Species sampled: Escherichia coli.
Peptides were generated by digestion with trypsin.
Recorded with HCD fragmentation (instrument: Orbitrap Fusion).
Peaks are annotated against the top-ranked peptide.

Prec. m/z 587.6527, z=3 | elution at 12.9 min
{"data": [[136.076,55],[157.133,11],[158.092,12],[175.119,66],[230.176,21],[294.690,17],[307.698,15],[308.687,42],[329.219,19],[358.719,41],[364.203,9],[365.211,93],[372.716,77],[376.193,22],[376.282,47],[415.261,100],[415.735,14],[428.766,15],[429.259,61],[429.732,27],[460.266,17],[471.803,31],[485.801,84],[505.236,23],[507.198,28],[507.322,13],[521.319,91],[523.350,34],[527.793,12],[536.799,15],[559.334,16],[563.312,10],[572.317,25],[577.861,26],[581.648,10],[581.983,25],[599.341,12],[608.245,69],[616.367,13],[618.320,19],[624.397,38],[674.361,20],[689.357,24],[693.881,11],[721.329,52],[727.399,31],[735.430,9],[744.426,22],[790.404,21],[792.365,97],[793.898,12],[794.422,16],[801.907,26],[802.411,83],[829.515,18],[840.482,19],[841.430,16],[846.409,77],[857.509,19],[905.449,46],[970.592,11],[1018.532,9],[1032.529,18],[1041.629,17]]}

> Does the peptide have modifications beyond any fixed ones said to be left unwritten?
Modified: yes (a TMT 6/10/11-plex tag on the N-terminus).

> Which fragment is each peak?
175.119: y(1) +R; 376.193: y(3) +SN; 505.236: y(4) +E; 618.320: y(5) +I; 689.357: y(6) +A; 790.404: y(7) +T; 1032.529: y(9) +EL; 307.698: b(3)++ +(+229.16)-IRD; 365.211: b(4)++ +D; 429.732: b(5)++ +E; 536.799: b(7)++ +LT; 572.317: b(8)++ +A; 158.092: y(1)-NH3; 841.430: b(5)-NH3; 527.793: b(7)-H2O++; 563.312: b(8)-H2O++; 581.648: prec-H2O+++

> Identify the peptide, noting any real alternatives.
(+229.16)-IRDDELTAIESNR
Match probability: 0.99

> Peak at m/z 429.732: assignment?
At m/z 429.732 the ion is b(5)++, which denotes the first 5 residues (IRDDE), charge 2+.